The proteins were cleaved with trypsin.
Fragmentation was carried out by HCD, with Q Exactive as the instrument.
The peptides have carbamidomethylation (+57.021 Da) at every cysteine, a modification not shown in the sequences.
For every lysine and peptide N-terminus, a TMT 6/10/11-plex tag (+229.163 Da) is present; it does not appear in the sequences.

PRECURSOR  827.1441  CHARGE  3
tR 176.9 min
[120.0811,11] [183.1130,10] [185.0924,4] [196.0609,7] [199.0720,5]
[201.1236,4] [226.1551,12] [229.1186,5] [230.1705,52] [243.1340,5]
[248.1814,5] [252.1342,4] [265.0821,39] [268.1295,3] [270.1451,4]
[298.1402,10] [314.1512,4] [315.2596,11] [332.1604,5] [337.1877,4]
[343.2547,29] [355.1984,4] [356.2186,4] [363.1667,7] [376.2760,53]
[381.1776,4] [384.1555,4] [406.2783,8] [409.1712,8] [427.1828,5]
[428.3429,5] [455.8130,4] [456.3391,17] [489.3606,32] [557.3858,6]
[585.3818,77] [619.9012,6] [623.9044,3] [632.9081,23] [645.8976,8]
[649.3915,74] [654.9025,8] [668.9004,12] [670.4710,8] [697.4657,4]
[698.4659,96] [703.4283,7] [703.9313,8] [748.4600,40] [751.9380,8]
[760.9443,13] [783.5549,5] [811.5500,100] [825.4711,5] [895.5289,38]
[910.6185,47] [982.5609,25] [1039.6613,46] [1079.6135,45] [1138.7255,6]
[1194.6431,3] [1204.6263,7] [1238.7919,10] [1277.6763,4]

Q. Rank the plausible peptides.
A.
  LIEILVEVM[Oxidation]DPSFVCLK 0.90

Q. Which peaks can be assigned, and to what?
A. 120.08 -> Imm-F, 185.09 -> PS internal, 201.12 -> VE-CO internal, 229.12 -> VE internal, 230.17 -> cleaved tag, 243.13 -> IE internal, 314.15 -> PSF-H2O internal, 315.26 -> a1, 332.16 -> PSF internal, 343.25 -> b1, 356.22 -> IEI internal, 376.28 -> y1, 428.34 -> a2, 456.34 -> b2, 489.36 -> y2, 557.39 -> a3, 585.38 -> b3, 649.39 -> y3, 670.47 -> a4, 698.47 -> b4, 748.46 -> y4, 783.55 -> a5, 811.55 -> b5, 895.53 -> y5, 910.62 -> b6, 982.56 -> y6, 1039.66 -> b7, 1079.61 -> y7, 1138.73 -> b8, 1194.64 -> y8, 1277.68 -> y9-CH4SO

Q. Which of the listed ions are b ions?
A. b1, b2, b3, b4, b5, b6, b7 and b8.

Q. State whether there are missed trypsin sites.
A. Missed sites: 0.

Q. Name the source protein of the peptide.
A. Prosaposin (PSAP, P07602), residues 462 to 478.

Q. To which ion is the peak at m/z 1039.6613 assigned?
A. That peak, m/z 1039.6613, is b7: the first 7 residues (LIEILVE), charge 1+.